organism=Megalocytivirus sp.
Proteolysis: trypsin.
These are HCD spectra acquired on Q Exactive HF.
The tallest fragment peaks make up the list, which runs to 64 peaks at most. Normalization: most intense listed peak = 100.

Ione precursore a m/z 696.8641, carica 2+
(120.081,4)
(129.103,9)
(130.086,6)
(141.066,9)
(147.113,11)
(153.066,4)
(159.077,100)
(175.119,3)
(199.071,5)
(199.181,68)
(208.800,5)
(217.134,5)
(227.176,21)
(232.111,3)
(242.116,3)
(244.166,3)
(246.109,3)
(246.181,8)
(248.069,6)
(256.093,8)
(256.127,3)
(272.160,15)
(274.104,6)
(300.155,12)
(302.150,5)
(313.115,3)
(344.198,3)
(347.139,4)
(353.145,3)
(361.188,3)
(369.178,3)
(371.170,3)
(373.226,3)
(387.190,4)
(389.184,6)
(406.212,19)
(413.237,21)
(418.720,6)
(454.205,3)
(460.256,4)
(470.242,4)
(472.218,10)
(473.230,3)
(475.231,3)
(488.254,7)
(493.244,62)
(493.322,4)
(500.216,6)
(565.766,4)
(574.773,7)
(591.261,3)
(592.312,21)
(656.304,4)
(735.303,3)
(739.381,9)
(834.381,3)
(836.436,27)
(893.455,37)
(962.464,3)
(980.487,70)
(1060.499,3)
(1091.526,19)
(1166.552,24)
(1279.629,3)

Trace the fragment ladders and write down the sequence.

Converting the precursor at m/z 696.8641 (2+) to neutral mass gives 1391.714 Da.

y series, read from the C-terminus, beginning at water plus a proton (19.018):
y1 147.113: +128.095 = K
y2 246.181: +99.068 = V
y3 406.212: +160.031 = C(+57.02)
y4 493.244: +87.032 = S
y5 592.312: +99.068 = V
y6 739.381: +147.069 = F
y7 836.436: +97.055 = P
y8 893.455: +57.019 = G
y9 980.487: +87.032 = S
y10 1166.552: +186.065 = E(+57.02)
y11 1279.629: +113.077 = L/I
From: last y ion; to: whole peptide (MH+); difference: 113.09 = L/I

b ions: N-terminus first, starting mass one proton (1.007):
b2 227.176: +226.169 = perhaps L/I + L/I
b3 413.237: +186.061 = E(+57.02)

For the matched peptide, ILE(cam)SGPFVSC(cam)VK, the calculated mass is 1391.712 Da. The masses do not tell L from I, so that choice is not read from the ladders.

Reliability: 90%
Peaks accounted for: immonium F at 120.081, y1-H2O at 129.103, y1-NH3 at 130.086, y1 at 147.113, a2 at 199.181, b2 at 227.176, int(E(cam)S-CO) at 246.109, y2 at 246.181, int(SC(cam)) at 248.069, int(E(cam)S-H2O) at 256.093, int(LE(cam)-CO) at 272.160, int(E(cam)S) at 274.104, int(LE(cam)) at 300.155, int(GPF) at 302.150, int(PFV) at 344.198, int(VSC(cam)) at 347.139, y6-H2O 2+ at 361.188, int(LE(cam)S-H2O) at 369.178, int(LE(cam)S) at 387.190, y3-NH3 at 389.184, y3 at 406.212, b3 at 413.237, y7 2+ at 418.720, y4-H2O at 475.231, y4 at 493.244, y10-H2O 2+ at 574.773, int(PFVSC(cam)) at 591.261, y5 at 592.312, y6 at 739.381, y7 at 836.436, y8 at 893.455, y9 at 980.487, y10 at 1166.552, y11 at 1279.629